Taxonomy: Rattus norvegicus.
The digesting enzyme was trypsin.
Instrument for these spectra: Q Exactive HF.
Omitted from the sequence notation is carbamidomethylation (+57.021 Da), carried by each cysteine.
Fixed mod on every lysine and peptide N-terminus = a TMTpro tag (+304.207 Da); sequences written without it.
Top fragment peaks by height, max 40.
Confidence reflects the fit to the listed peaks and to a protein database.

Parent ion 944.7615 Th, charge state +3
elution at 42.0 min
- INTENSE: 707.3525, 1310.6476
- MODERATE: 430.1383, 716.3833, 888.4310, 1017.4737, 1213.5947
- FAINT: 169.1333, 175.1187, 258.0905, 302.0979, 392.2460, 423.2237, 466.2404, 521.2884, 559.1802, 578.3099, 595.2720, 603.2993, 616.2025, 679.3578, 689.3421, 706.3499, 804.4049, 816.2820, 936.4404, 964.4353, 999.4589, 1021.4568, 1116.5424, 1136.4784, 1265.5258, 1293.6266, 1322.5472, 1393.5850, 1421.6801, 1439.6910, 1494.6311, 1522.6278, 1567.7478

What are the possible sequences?
SEGEPCGDEGAEPPVEGDIHYQR
Probability: 99%

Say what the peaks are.
175.1187: y1 | 466.2404: y3 | 603.2993: y4 | 716.3833: y5 | 888.4310: y7 | 1017.4737: y8 | 1116.5424: y9 | 1213.5947: y10 | 1310.6476: y11 | 1439.6910: y12 | 1567.7478: y14 | 392.2460: b1 | 521.2884: b2 | 578.3099: b3 | 707.3525: b4 | 804.4049: b5 | 964.4353: b6 | 1021.4568: b7 | 1136.4784: b8 | 1265.5258: b9 | 1322.5472: b10 | 1393.5850: b11 | 1522.6278: b12 | 999.4589: y8-18 | 1293.6266: y11-17 | 1421.6801: y12-18 | 689.3421: b4-18 | 679.3578: a4 | 936.4404: a6 | 1494.6311: a12 | 258.0905: internal-PC | 302.0979: internal-GDE | 423.2237: internal-EPPV | 430.1383: internal-PCGD | 559.1802: internal-PCGDE | 595.2720: internal-PPVEGD | 616.2025: internal-PCGDEG

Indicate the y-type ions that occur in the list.
y1, y3, y4, y5, y7, y8, y9, y10, y11, y12 and y14.

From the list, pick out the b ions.
b1, b2, b3, b4, b5, b6, b7, b8, b9, b10, b11 and b12.

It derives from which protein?
Vesicular inhibitory amino acid transporter (Slc32a1, O35458), residues 65 to 87.